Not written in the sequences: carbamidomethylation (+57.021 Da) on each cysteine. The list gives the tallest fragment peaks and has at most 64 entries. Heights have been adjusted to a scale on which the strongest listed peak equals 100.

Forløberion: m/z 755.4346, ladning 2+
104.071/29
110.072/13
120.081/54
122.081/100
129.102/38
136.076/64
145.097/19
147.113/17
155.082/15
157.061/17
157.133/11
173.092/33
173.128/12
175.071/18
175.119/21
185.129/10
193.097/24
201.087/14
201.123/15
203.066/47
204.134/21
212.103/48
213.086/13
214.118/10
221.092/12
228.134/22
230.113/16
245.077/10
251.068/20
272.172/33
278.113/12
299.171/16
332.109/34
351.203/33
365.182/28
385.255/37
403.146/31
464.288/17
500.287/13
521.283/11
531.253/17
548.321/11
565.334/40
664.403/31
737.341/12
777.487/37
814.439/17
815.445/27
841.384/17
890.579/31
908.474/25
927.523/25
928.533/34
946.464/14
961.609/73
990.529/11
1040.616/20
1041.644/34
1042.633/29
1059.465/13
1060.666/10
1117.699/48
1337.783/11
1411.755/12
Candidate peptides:
- ATGYGVALLVTLFGK [0.99]
Mods: none
Precursor error: -3.7 ppm
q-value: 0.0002
Neutral mass: 1508.855 Da
Order taken from the database: A1-T2, G5-V6
Peaks accounted for:
  120.081 F immonium
  129.102 y1-18
  136.076 Y immonium
  145.097 a2
  147.113 y1
  155.082 b2-18
  157.133 internal-AL-28
  173.092 b2
  173.128 internal-VT-28
  185.129 internal-AL
  193.097 internal-GY-28
  201.123 internal-VT
  204.134 y2
  212.103 b3-18
  221.092 internal-GY
  228.134 internal-GVA
  230.113 b3
  278.113 internal-GYG
  351.203 y3
  464.288 y4
  531.253 b6-18
  565.334 y5
  664.403 y6
  777.487 y7
  890.579 y8
  927.523 b10-18
  961.609 y9
  1117.699 y11
  1337.783 y13

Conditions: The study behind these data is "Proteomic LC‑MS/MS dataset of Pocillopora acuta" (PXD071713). Sample: Pocillopora acuta. The peptides result from digestion with trypsin. Precursors were fragmented using HCD; instrument: Q Exactive HF.